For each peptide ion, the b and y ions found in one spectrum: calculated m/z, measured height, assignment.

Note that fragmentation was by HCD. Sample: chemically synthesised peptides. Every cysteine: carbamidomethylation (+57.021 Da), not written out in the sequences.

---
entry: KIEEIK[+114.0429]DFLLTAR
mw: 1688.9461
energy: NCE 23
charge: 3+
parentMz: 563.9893
mass: [175.119,242.186,246.156,347.204,360.724,371.229,428.250,460.288,485.764,500.271,539.306,559.298,573.372,595.848,613.356,615.840,672.382,720.440,722.906,724.891,781.433,835.467,855.493,970.520,1117.589]
ab: [4,5,9,40,4,8,14,100,20,11,21,32,61,7,55,42,20,23,7,12,16,31,6,6,4]
assignment: ["y(1)","b(2)","y(2)","y(3)","y(6)++","b(3)","b(6)++","y(4)","b(7)++","b(4)","y(8)++","b(8)++","y(5)","y(9)++","b(5)","b(9)++","b(10)++","y(6)","b(11)++","y(11)++","y(12)++","y(7)","b(6)","b(7)","b(8)"]

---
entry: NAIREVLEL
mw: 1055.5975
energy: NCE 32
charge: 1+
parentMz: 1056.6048
mass: [186.087,299.171,455.272,584.315,683.383,758.441,796.468,871.525,925.510,942.562]
ab: [23,33,42,22,15,16,25,8,100,9]
assignment: ["b(2)","b(3)","b(4)","b(5)","b(6)","y(6)","b(7)","y(7)","b(8)","y(8)"]

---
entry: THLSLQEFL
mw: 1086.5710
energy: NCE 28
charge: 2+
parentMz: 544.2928
mass: [132.102,239.114,279.170,340.690,352.198,405.211,408.213,439.230,478.745,552.314,680.373,809.415,956.484]
ab: [20,6,30,10,9,13,2,6,1,13,29,100,20]
assignment: ["y(1)","b(2)","y(2)","b(6)++","b(3)","b(7)++","y(3)","b(4)","b(8)++","b(5)","b(6)","b(7)","b(8)"]

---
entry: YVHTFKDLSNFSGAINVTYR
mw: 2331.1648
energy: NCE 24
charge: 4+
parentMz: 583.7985
mass: [175.119,220.119,269.653,326.674,338.182,383.216,400.198,439.230,480.570,501.246,538.298,546.280,564.296,603.301,631.988,648.314,652.341,676.835,720.351,748.862,765.425,784.381,840.923,891.436,893.484,897.944,947.478,1004.520]
ab: [4,1,4,7,17,5,4,80,2,2,39,4,4,7,4,4,80,6,4,31,4,100,22,1,2,23,2,2]
assignment: ["y(1)","y(3)++","y(4)++","y(5)++","y(2)","y(6)++","b(3)","y(3)","b(12)+++","b(4)","y(4)","b(9)++","y(10)++","b(10)++","b(17)+++","b(5)","y(5)","b(11)++","b(12)++","b(13)++","y(6)","b(14)++","b(15)++","b(7)","y(8)","b(16)++","b(17)++","b(8)"]

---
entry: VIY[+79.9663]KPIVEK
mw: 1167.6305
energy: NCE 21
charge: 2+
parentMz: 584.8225
mass: [147.113,213.160,276.155,375.224,456.189,478.746,535.288,713.456,794.421,893.490,956.485,1022.532,1069.569]
ab: [15,28,17,40,10,44,32,8,29,18,100,14,3]
assignment: ["y(1)","b(2)","y(2)","y(3)","b(3)","y(7)++","y(8)++","y(6)","b(6)","b(7)","y(7)","b(8)","y(8)"]

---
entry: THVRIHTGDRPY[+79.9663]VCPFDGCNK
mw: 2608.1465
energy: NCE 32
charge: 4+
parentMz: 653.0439
mass: [131.081,147.113,239.114,247.645,261.156,338.182,372.717,419.182,421.186,423.241,478.208,494.283,499.197,505.240,509.265,538.263,587.315,591.607,593.235,607.367,711.323,740.303,744.426,757.357,757.998,791.021,796.823,806.891,837.356,882.847,886.906,933.371,1008.967,1017.522,1094.991]
ab: [3,24,58,3,26,5,19,45,9,5,76,7,5,16,6,12,22,51,75,10,8,43,17,17,6,57,9,47,100,6,73,14,14,9,6]
assignment: ["y(2)++","y(1)","b(2)","b(4)++","y(2)","b(3)","b(6)++","y(7)++","y(3)","b(7)++","y(4)","b(4)","y(8)++","b(12)+++","b(9)++","b(13)+++","b(10)++","b(14)+++","y(5)","b(5)","b(17)+++","y(6)","b(6)","b(12)++","y(18)+++","y(19)+++","y(12)++","b(13)++","y(7)","y(14)++","b(14)++","y(15)++","b(16)++","b(9)","b(18)++"]

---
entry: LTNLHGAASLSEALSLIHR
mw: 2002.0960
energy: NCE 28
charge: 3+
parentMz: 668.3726
mass: [175.119,215.139,312.178,313.193,329.182,369.735,405.253,425.262,433.230,442.266,469.775,489.772,513.291,533.288,538.346,579.325,597.809,625.378,633.328,636.346,689.870,707.383,712.896,733.386,738.462,778.421,781.426,809.499,837.968,865.453,894.989,914.999,938.542,945.513,978.537,1025.574,1065.569,1194.611,1265.648]
ab: [15,5,23,13,8,13,10,33,3,3,5,3,15,10,28,10,18,100,26,3,5,8,21,10,54,10,38,36,8,18,10,5,15,5,10,21,8,8,18]
assignment: ["y(1)","b(2)","y(2)","y(5)++","b(3)","y(6)++","y(7)++","y(3)","b(9)++","b(4)","y(8)++","b(10)++","y(9)++","b(11)++","y(4)","b(5)","b(12)++","y(5)","b(13)++","b(6)","b(14)++","b(7)","y(14)++","b(15)++","y(6)","b(8)","y(15)++","y(7)","y(16)++","b(9)","y(17)++","b(18)++","y(8)","y(18)++","b(10)","y(9)","b(11)","b(12)","b(13)"]

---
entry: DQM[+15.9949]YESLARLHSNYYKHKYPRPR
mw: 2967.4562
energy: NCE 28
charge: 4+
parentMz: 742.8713
mass: [175.119,244.093,272.172,391.128,408.746,477.275,525.326,536.951,541.323,554.192,555.748,582.638,620.332,622.854,672.366,680.819,683.234,688.389,696.045,704.386,724.335,733.740,761.407,762.750,804.923,805.765,816.484,860.119,873.453,909.131,929.995,953.543]
ab: [4,59,3,25,3,10,9,3,1,4,3,1,3,3,6,6,3,9,13,12,3,15,7,54,21,65,3,100,9,72,3,3]
assignment: ["y(1)","b(2)","y(2)","b(3)","y(6)++","y(7)++","y(4)","y(12)+++","y(8)++","b(4)","b(9)++","y(13)+++","y(14)+++","y(9)++","y(15)+++","b(11)++","b(5)","y(5)","y(16)+++","y(10)++","b(12)++","y(17)+++","y(11)++","y(18)+++","y(12)++","y(19)+++","y(6)","y(20)+++","y(13)++","y(21)+++","y(14)++","y(7)"]